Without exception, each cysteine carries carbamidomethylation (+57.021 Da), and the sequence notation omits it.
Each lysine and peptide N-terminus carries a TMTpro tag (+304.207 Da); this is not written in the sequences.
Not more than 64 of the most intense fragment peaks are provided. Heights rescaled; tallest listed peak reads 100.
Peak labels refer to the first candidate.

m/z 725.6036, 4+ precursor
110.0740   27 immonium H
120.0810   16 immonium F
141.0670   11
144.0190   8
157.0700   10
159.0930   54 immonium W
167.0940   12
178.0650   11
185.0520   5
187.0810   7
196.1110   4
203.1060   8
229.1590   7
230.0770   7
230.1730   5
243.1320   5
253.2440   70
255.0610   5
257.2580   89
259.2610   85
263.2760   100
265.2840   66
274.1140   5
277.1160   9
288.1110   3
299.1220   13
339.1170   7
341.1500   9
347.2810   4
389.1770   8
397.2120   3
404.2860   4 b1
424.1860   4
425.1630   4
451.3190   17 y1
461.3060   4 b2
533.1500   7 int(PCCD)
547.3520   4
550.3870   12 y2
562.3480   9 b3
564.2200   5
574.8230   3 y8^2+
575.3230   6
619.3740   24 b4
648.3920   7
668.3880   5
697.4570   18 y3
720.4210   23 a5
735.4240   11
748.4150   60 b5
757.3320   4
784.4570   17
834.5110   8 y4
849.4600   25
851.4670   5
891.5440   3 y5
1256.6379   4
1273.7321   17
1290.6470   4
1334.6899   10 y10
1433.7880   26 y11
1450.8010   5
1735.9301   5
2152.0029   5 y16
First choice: VGTGEPCCDWVGEEGAGHFVK, probability 0.99
Bond coverage: 13 of 20 | Precursor neutral mass: 2898.385 Da | Stretches of unproven order: P6-W10, G12-E13, E14-A16

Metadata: The biological material was derived from Cricetulus griseus. Experimental condition: run type: fraction series; strain: CHO-K1 GS; material: cells; extract: tryptic peptides, high pH reversed-phase fraction; fraction: fraction 2. Digestion enzyme: trypsin. The data come from timsTOF Pro.